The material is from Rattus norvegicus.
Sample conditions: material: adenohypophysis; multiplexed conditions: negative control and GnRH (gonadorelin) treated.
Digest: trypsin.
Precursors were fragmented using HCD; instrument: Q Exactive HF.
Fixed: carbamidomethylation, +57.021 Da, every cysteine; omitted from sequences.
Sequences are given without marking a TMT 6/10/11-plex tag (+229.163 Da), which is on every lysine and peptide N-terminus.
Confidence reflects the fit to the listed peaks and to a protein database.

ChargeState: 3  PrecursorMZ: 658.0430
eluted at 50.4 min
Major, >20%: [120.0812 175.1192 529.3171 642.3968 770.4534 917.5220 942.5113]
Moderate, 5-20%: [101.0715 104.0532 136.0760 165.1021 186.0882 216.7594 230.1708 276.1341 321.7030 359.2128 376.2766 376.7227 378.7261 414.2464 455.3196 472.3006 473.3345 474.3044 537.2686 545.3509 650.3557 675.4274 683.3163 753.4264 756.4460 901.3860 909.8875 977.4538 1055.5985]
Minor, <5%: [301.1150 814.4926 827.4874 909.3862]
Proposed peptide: ELGLNADLFQPASLVR, probability 0.99
Error: +4.0 ppm; Matched intensity: 74%; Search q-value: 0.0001; From protein: E3 ubiquitin-protein ligase HECTD3 (Hectd3, F1LVZ9); Location: 377-392; Organism: Rattus norvegicus; Precursor neutral mass: 1971.107 Da; Residues the ladder does not order: P11-A12, S13-V15
Peak annotations: [(642.3968, "b4"), (942.5113, "b7"), (120.0812, "F immonium"), (175.1192, "y1"), (529.3171, "b3"), (770.4534, "y7"), (917.5220, "y8"), (1055.5985, "b8"), (756.4460, "b5"), (230.1708, "tag ion"), (321.7030, "y6^2"), (753.4264, "y7-17"), (276.1341, "internal-FQ"), (359.2128, "b1"), (101.0715, "Q immonium"), (474.3044, "y4"), (376.7227, "y7-18^2"), (472.3006, "b2"), (186.0882, "internal-NA"), (827.4874, "b6"), (301.1150, "internal-NAD")]